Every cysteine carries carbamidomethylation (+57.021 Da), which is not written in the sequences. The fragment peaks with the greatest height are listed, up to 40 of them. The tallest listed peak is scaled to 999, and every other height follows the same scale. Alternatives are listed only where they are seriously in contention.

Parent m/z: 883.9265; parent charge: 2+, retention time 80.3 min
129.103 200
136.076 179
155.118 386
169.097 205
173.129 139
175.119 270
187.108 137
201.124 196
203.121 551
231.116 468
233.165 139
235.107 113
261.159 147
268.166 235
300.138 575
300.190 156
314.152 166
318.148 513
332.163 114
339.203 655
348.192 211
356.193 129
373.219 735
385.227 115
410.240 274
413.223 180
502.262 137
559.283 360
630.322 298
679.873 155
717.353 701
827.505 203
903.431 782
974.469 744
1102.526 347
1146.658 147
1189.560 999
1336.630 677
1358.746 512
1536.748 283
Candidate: VMSLFSQAWSAGEPTR
Reliability: 0.99
Mods: none | Molecular formula: C78H119N21O24S | Mass error: -4.1 ppm | Intensity explained: 74% | Protein's organism: Myxococcus xanthus | Observed mass: 1765.838 Da | Stretches of unproven order: V1-M2, P14-T15
Peak assignments: 173.129 is internal SL-CO; 175.119 is y1; 201.124 is internal SL; 203.121 is a2; 231.116 is b2; 233.165 is internal LF-CO; 235.107 is internal FS; 261.159 is internal LF; 300.138 is b3-H2O; 314.152 is internal MSL-H2O; 318.148 is b3; 332.163 is internal MSL; 348.192 is internal SLF; 356.193 is y3-NH3; 373.219 is y3; 413.223 is b4-H2O; 502.262 is y4; 559.283 is y5; 630.322 is y6; 717.353 is y7; 903.431 is y8; 974.469 is y9; 1102.526 is y10; 1189.560 is y11; 1336.630 is y12; 1536.748 is y14

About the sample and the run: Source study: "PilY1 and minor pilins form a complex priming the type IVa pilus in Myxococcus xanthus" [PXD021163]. organism=Myxococcus xanthus DK 1622. Recorded for this sample: strain: DK1622 derivative. Proteolytic enzyme: trypsin. Measurements were performed with Q Exactive as the instrument.